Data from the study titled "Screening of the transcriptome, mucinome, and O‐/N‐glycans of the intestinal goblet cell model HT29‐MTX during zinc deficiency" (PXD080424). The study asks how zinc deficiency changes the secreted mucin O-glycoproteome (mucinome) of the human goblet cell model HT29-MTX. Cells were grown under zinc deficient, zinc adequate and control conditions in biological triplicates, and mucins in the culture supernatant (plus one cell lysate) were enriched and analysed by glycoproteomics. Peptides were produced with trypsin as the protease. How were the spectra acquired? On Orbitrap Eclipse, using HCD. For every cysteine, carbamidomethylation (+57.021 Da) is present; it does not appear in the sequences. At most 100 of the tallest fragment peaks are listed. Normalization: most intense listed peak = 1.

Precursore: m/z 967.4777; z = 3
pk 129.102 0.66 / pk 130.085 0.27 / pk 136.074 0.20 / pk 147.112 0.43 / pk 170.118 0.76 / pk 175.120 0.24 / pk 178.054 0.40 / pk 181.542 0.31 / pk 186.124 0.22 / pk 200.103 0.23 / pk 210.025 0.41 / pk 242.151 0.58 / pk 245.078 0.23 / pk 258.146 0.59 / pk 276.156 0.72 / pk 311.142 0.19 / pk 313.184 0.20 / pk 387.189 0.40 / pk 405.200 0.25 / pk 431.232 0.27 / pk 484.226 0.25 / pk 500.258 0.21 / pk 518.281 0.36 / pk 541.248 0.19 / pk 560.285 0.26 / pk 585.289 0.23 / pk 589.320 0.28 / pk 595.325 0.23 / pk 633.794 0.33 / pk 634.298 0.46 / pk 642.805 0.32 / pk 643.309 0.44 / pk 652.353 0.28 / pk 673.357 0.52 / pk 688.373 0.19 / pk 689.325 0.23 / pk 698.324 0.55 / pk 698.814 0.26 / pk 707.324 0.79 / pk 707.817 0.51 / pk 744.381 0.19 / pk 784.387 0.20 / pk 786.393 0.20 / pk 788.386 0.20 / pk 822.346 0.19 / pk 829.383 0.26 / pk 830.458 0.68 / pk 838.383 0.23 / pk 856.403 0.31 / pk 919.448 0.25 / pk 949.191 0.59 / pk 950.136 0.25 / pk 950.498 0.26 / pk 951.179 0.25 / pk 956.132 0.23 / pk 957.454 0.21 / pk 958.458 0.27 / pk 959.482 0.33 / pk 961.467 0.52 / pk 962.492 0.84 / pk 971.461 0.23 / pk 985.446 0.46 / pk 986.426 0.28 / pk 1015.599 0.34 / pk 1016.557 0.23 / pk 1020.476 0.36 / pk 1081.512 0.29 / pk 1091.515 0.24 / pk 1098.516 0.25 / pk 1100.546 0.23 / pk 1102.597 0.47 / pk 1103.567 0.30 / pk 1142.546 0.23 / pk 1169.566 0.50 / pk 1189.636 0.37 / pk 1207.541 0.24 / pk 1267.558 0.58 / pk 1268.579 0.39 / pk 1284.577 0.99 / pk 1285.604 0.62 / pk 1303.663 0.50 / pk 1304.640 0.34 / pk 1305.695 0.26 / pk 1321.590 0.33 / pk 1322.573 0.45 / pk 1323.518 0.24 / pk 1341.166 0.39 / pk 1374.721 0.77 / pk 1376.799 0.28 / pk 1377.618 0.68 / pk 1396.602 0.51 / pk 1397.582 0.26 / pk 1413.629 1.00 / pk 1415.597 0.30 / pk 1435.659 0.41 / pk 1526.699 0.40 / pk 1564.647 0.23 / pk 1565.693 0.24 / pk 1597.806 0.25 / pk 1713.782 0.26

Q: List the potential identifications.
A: QAQQERDELADEIANSSGKGALALEEK
Match probability: 99%

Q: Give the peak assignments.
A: 147.112 [y1] | 276.156 [y2] | 405.200 [y3] | 518.281 [y4] | 589.320 [y5] | 830.458 [y8] | 1102.597 [y11] | 1189.636 [y12] | 595.325 [y12^2+] | 1303.663 [y13] | 652.353 [y13^2+] | 1374.721 [y14] | 200.103 [b2] | 856.403 [b7] | 985.446 [b8] | 1098.516 [b9] | 1169.566 [b10] | 585.289 [b10^2+] | 1284.577 [b11] | 642.805 [b11^2+] | 1413.629 [b12] | 707.324 [b12^2+] | 1526.699 [b13] | 129.102 [y1-18] | 130.085 [y1-17] | 258.146 [y2-18] | 387.189 [y3-18] | 838.383 [b7-18] | 1081.512 [b9-17] | 541.248 [b9-17^2+] | 1267.558 [b11-17] | 633.794 [b11-18^2+] | 1396.602 [b12-17] | 698.324 [b12-18^2+] | 698.814 [b12-17^2+] | 1091.515 [b21-17^2+] | 1304.640 [b25-17^2+] | 961.467 [precursor-18^3+] | 186.124 [internal-GK] | 242.151 [internal-GAL] | 245.078 [internal-DE] | 634.298 [b11-18^2+ iso1] | 643.309 [b11^2+ iso1]

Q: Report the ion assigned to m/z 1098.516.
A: The peak at m/z 1098.516 is the ion b9, which here means the first 9 residues (QAQQERDEL), charge 1+.

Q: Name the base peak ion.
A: At m/z 1413.629: b12, corresponding to the first 12 residues (QAQQERDELADE), charge 1+.